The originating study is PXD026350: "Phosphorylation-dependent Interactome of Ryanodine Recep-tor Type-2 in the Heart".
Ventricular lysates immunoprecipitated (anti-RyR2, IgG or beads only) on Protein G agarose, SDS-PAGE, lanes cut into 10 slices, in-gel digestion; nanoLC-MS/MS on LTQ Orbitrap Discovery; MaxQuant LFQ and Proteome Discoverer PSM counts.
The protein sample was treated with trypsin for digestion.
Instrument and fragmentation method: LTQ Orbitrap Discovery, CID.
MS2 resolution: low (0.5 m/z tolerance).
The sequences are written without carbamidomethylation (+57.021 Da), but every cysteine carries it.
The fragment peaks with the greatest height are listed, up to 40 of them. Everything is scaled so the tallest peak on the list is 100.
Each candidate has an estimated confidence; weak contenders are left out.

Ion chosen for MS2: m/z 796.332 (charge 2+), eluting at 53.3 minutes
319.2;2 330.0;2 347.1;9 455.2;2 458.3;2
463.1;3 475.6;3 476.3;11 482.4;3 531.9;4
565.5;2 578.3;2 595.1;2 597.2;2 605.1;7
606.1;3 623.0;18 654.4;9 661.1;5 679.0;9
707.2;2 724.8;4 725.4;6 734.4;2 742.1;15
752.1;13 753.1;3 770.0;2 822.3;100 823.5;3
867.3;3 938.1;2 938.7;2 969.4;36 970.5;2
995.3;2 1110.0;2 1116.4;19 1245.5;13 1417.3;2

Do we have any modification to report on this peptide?
No, there is none to report.

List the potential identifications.
- CWEFFPAGDCFR | confident

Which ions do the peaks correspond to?
822.3 [y7]; 969.4 [y8]; 1116.4 [y9]; 623.0 [b4]; 742.1 [a5]; 752.1 [b5-H2O]; 1245.5 [y10]; 476.3 [b3 or y8-H2O++]; 654.4 [y5]; 347.1 [b2]; 605.1 [b4-H2O]; 725.4 [y6]; 823.5 [y7 isotope]; 482.4 [y3]; 867.3 [b6]; 606.1 [b4-H2O isotope]; 753.1 [b5-H2O isotope]; 970.5 [y8 isotope]; 458.3 [b3-H2O]; 595.1 [a4]; 597.2 [y4]; 319.2 [a2]; 707.2 [y6-H2O]